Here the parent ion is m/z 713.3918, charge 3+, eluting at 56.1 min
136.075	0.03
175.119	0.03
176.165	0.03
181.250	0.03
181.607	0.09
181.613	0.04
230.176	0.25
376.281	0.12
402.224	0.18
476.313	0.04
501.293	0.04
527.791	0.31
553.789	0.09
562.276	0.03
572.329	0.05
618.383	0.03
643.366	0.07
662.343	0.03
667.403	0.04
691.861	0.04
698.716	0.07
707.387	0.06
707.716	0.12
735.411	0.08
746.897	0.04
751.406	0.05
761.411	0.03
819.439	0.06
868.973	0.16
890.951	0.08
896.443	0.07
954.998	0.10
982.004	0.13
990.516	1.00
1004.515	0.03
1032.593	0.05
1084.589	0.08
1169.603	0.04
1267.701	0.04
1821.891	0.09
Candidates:
  (+229.16)-GDVAALNVDALTENQK(+229.16) with a sodium ion in place of a proton (+21.982 Da); the site is not settled (high)
Taxon: Escherichia coli
Precursor neutral mass: 2137.154 Da
What each peak is: y_1 376.281, y_3 618.383, y_7 2+ 527.791, y_8 1169.603, y_10 2+ 691.861, y_13 2+ 819.439, y_14 2+ 868.973, b_2 402.224, b_3 501.293, b_4 572.329, b_5 643.366, b_9 1084.589, y_4-H2O 751.406, precursor-H2O 3+ 707.387, precursor-NH3 3+ 707.716

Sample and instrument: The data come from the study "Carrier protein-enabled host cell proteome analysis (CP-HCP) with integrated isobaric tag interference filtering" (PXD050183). The sample originates from Escherichia coli. Conditions of this sample: strain: DH5-alpha; material: cell lysate digest; medium: LB broth. Digestion enzyme: trypsin. Run on Orbitrap Fusion, fragmented with HCD.